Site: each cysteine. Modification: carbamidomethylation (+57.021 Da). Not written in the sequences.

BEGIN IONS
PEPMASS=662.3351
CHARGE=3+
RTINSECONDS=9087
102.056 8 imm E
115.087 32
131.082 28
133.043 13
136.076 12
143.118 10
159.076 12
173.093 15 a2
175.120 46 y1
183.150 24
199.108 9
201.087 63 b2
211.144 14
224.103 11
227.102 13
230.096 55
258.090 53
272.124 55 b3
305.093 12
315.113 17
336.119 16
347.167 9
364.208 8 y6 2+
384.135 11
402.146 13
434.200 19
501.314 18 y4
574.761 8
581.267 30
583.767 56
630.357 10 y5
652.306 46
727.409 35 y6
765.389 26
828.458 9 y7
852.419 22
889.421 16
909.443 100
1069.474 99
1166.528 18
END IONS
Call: AEAVPLSTSADDTPEVLNR - strong
Modified residues: none | Molecular formula: C83H137N23O33 | Share of listed intensity explained: 25% | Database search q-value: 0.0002 | Measured neutral mass: 1983.983 Da | Stretches of unproven order: A1-E2, V4-D12, V16-N18
Looks chimeric with: SAPCGSLAFSGDR (2+, m/z 662.80): b2 (159.076), y3 (347.167), y4 (434.200), y5 (581.267), y6 (652.306), y7 (765.389), y8 (852.419), y9 (909.443), y10 (1069.474), y11 (1166.528)

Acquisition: The sample analysed here came from Felis catus. Resource study building a PeptideAtlas of the domestic cat proteome from immortalized feline cell lines, several tissues and serum using DDA proteomics. Tissues come from a single healthy cat, acquired as technical replicate runs; the aim is identification coverage, not comparison between groups. The sample: material: brain tissue; health: healthy. The proteins were cleaved with trypsin. The measurements used Q Exactive HF as the mass spectrometer and HCD for fragmentation.